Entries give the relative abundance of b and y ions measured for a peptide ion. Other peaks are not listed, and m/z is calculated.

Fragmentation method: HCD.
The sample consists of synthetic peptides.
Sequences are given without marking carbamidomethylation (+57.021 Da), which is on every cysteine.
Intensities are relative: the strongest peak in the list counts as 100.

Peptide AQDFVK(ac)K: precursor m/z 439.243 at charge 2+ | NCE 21
147.113 7 = y1
200.103 48 = b2
315.130 11 = b3
317.218 12 = y2
403.724 10 = y6++
416.287 10 = y3
462.198 3 = b4
561.267 2 = b5
563.355 16 = y4
678.382 100 = y5

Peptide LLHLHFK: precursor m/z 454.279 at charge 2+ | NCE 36
147.113 55 = y1
227.175 26 = b2
294.181 75 = y2
307.692 2 = b5++
341.195 78 = y5++
364.234 83 = b3
397.737 14 = y6++
431.240 100 = y3
477.318 12 = b4
544.324 46 = y4
614.377 8 = b5
681.383 38 = y5
794.467 9 = y6

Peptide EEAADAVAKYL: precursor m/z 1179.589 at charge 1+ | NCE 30
259.092 10 = b2
295.165 19 = y2
330.130 21 = b3
401.167 21 = b4
423.260 51 = y3
494.297 47 = y4
516.194 36 = b5
587.231 100 = b6
593.366 9 = y5
664.403 15 = y6
686.299 66 = b7
757.336 27 = b8
1048.495 61 = b10

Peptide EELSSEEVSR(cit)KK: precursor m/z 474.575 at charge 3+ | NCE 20
259.092 3 = b2
275.208 1 = y2
309.700 1 = y5++
374.222 3 = y6++
438.743 6 = y7++
482.259 33 = y8++
519.325 1 = y4
525.775 100 = y9++
582.317 48 = y10++
646.838 2 = y11++